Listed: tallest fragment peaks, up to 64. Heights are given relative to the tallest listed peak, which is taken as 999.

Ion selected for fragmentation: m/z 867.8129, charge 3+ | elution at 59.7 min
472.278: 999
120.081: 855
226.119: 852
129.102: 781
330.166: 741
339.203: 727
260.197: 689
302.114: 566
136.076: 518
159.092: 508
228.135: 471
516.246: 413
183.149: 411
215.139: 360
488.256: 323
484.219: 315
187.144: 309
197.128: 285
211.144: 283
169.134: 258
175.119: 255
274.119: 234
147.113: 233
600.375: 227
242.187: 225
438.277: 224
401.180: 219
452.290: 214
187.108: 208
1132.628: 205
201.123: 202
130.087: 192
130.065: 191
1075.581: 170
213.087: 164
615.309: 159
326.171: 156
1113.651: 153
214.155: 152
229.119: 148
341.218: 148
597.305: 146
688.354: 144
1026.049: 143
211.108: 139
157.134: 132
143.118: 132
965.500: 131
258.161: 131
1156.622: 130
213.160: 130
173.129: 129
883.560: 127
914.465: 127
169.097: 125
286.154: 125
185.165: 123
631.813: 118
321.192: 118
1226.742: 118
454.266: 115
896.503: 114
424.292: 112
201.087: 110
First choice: LPQLVEMIADHQIETGLLKPDLK
Confidence: 0.99
Molecular formula: C117H197N29O35S; Calculated mass: 2600.4248 Da; Intensity explained: 37%; Backbone bonds with an ion: 11 of 22; Taxon: Mus musculus
Fragment matches: 147.113 y1 | 260.197 y2 | 472.278 y4 | 600.375 y5 | 883.560 y8 | 1113.651 y10 | 1226.742 y11 | 1026.049 y18^2 | 1075.581 y19^2 | 211.144 b2 | 339.203 b3 | 452.290 b4 | 688.354 b12^2 | 129.102 y1-18 | 130.087 y1-17 | 242.187 y2-18 | 454.266 y4-18 | 321.192 b3-18 | 183.149 a2 | 424.292 a4 | 326.171 internal PDL | 341.218 internal QLV

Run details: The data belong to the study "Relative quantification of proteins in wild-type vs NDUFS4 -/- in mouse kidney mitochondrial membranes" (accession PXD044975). Species of origin: Mus musculus. Sample conditions: material: kidney mitochondrial membranes; genotype: wild type; health: healthy; time: age 4-5 weeks. Proteins were subjected to digestion with trypsin. Note that the data were acquired on Q Exactive HF with HCD fragmentation.